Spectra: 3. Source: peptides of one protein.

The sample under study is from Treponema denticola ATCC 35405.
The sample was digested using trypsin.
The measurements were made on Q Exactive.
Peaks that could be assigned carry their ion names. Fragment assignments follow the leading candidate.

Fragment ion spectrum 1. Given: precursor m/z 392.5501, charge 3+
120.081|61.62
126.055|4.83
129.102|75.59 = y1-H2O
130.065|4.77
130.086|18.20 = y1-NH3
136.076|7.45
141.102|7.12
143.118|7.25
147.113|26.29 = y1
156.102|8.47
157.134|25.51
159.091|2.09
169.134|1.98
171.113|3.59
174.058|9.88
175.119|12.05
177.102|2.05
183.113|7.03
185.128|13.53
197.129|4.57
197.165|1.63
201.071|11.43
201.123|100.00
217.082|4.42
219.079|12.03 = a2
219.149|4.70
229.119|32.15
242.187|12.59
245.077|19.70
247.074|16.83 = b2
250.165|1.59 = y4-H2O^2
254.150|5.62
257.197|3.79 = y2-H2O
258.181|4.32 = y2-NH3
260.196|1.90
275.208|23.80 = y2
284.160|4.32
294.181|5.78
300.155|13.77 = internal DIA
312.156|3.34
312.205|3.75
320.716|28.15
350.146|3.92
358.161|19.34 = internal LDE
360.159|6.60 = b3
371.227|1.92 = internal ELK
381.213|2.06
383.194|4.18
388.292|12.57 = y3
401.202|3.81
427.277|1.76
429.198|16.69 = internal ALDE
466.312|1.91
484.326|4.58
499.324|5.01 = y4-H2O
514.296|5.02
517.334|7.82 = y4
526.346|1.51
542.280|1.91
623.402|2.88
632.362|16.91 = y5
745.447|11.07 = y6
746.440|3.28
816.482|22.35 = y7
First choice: MDIALDELKK
Est. probability: 0.99

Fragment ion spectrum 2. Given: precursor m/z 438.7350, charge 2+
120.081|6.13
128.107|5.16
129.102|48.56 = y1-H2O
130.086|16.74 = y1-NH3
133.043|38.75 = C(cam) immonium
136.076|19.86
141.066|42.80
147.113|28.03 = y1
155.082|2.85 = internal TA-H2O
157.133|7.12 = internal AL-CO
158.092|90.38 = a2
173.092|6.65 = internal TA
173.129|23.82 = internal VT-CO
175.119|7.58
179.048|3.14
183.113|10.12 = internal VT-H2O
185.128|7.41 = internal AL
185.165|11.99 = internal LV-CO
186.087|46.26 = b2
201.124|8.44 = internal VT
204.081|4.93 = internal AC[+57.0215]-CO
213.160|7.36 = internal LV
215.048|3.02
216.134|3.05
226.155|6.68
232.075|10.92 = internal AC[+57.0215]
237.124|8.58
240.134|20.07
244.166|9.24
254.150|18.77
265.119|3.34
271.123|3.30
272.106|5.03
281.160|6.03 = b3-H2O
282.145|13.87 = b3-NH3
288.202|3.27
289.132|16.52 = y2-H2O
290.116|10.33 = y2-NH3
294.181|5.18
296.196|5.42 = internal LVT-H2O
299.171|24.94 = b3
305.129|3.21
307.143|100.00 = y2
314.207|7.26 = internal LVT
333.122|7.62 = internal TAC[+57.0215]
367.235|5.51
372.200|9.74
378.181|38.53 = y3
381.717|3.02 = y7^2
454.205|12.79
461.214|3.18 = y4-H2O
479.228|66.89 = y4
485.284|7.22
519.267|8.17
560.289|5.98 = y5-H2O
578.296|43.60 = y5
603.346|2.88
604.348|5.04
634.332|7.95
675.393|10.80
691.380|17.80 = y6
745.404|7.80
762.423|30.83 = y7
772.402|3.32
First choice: NALVTAC[+57.0215]K
Est. probability: 0.99

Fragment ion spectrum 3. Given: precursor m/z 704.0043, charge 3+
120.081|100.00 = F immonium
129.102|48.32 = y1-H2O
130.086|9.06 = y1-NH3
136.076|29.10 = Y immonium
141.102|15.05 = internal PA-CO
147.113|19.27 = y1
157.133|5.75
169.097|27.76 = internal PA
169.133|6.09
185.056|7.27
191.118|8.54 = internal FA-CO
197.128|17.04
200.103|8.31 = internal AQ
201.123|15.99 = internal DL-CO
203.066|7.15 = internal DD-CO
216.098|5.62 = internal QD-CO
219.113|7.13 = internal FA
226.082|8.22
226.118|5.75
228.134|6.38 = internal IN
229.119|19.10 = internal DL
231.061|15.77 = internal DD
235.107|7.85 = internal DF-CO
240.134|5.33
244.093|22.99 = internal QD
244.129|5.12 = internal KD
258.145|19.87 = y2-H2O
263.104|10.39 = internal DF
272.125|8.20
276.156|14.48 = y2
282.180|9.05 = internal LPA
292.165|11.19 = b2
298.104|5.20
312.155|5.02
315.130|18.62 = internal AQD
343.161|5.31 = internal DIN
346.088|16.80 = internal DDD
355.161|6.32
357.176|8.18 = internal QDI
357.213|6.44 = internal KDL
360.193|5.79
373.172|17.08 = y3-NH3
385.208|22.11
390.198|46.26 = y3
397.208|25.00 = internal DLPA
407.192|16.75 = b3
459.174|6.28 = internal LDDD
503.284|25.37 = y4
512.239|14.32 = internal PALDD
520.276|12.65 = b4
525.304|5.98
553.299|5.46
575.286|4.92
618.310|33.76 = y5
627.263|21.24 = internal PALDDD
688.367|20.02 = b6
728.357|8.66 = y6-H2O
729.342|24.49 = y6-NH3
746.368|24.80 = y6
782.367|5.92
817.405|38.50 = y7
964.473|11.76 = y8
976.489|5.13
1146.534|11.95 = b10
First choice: YKDLPALDDDFAQDINEK
Est. probability: 0.99

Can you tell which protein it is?
Trigger factor (tig, Q73M39).

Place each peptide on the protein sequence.
NALVTACK (155-162), YKDLPALDDDFAQDINEK (252-269), MDIALDELKK (398-407).

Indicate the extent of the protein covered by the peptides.
A total of 36 of 451 residues (8%).